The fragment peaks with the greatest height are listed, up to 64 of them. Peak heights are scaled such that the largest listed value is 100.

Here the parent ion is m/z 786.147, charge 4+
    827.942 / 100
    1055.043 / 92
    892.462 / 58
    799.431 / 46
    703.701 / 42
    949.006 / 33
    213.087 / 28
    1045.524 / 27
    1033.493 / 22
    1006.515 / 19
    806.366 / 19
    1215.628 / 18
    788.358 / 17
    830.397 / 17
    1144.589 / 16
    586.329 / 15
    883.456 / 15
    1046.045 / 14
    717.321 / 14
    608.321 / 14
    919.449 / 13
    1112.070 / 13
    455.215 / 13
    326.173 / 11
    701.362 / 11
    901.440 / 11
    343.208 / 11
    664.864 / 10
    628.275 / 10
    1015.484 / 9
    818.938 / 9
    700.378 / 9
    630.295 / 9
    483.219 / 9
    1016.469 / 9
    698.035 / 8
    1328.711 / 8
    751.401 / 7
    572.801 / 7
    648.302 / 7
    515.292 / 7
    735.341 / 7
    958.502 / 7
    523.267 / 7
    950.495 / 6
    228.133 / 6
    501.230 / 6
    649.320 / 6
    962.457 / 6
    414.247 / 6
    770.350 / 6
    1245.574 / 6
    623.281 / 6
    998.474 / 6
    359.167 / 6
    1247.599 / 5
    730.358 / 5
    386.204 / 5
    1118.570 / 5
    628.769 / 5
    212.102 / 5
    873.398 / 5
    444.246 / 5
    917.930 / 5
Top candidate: AAEGTAFSALNPDLEGPTALAVSKEDATAPAR
Probability correct: 99%
PTMs: none | Formula: C135H217N37O49 | Calculated monoisotopic mass: 3140.5626 Da | Backbone bonds with an ion: 23 of 31 | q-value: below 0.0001 | From protein: Large ribosomal subunit protein uL10 (rplJ, C0DBQ7) | Position in protein: 62-93 | Stretches of unproven order: A1-A6, P17-T18, P30-R32
Interpreted peaks: int. NP 212.102, int. PD 213.087, int. LN 228.133, int. PDL 326.173, y3 343.208, int. SALN 386.204, y4 414.247, int. VSKE 444.246, int. PDLE 455.215, b6-H2O 483.219, b6 501.230, y5 515.292, y10 2+ 523.267, y11 2+ 572.801, y6 586.329, y12 2+ 608.321, b7-H2O 630.295, b7 648.302, y13 2+ 664.864, y14 2+ 700.378, y7 701.362, y21 3+ 703.701, b8-H2O 717.321, b8 735.341, b9-H2O 788.358, y16 2+ 799.431, b9 806.366, y17-H2O 2+ 818.938, y17 2+ 827.942, y8 830.397, y18-H2O 2+ 883.456, y18 2+ 892.462, b10-H2O 901.440, b10 919.449, y19 2+ 949.006, y9 958.502, y20 2+ 1006.515, b11-H2O 1015.484, b11-NH3 1016.469, b11 1033.493, y10 1045.524, y21-H2O 2+ 1046.045, y21 2+ 1055.043, y22 2+ 1112.070, y11 1144.589, y12 1215.628, b13 1245.574, y13 1328.711

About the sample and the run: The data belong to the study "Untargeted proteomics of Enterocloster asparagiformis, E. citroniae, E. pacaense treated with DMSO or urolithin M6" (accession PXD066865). Recorded for this sample: material: cell lysate; treatment: vehicle (DMSO); time: 4 h. The proteins had been digested by trypsin. What were the spectra measured on? Orbitrap Fusion.